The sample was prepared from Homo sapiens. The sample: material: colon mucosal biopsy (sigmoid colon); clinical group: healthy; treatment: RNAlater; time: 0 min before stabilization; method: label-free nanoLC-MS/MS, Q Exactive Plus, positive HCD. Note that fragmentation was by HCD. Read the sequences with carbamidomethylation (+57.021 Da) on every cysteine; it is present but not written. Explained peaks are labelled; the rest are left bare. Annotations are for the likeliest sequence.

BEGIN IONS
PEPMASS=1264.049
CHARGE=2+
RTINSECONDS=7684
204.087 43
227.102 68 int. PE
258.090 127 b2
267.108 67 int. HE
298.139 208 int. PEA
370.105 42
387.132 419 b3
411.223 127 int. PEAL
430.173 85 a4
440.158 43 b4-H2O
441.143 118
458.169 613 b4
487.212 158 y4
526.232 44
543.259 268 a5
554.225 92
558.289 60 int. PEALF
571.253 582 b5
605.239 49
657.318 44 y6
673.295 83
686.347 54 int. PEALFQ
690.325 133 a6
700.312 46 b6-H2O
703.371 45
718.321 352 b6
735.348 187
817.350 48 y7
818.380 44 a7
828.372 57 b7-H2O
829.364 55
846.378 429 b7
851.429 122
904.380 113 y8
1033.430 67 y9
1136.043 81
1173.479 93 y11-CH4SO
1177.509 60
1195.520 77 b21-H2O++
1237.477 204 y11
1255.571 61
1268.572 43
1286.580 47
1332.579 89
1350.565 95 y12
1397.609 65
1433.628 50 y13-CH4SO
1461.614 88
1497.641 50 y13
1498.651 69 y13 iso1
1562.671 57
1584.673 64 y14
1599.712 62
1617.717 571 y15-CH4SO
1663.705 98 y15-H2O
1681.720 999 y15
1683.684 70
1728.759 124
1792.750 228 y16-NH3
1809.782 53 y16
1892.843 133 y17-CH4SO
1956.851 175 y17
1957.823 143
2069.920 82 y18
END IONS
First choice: CPEALFQPSFLGM[+15.9949]ESCGIHETT, probability 0.99
Calculated monoisotopic mass: 2526.0865 Da; Measured neutral mass: 2526.083 Da